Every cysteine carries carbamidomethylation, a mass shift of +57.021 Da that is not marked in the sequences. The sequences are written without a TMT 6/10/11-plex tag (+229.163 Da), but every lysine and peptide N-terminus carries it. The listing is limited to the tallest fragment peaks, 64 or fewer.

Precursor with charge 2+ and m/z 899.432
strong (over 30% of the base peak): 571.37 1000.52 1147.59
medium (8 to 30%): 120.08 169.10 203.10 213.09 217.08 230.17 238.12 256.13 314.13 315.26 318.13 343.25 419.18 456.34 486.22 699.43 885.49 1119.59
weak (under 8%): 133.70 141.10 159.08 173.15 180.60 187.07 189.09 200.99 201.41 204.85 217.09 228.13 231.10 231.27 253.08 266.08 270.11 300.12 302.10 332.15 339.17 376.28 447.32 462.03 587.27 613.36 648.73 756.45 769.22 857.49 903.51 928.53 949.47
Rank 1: ILDQGEDFPASEM[+15.9949]T
Reliability: 70%
Alternatives: ILDQGEDFP[+15.9949]ASEMT (prob. 15%)
Protein: Endoplasmic reticulum resident protein 29 (ERP29, P30040)
Position in protein: 209-222
Species: Homo sapiens
Peak annotations (top candidate):
b7: 1000.52
b3: 571.37
b8: 1147.59
intact tag: 230.17
imm F: 120.08
b4: 699.43
b1: 343.25
a8: 1119.59
y2-CH4SO: 203.10
b2: 456.34
int SE: 217.08
int PA: 169.10
a1: 315.26
y4-CH4SO: 419.18
b6: 885.49
int PAS: 256.13
int PAS-H2O: 238.12
y6-CH4SO: 587.27
int PA-CO: 141.10
b5: 756.45
int SE-CO: 189.09
a6: 857.49
int GED: 302.10
int AS: 159.08
y3-CH4SO: 332.15
int GE: 187.07

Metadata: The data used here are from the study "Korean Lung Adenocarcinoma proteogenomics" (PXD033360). The analysed material came from Homo sapiens. Recorded for this sample: material: lung tissue; clinical group: never-smoker lung adenocarcinoma without EGFR or ALK alteration; extract: tryptic peptides, high-pH reversed-phase fraction, global proteome; fraction: 12. enzyme=trypsin. MS instrument: Q Exactive | fragmentation: HCD.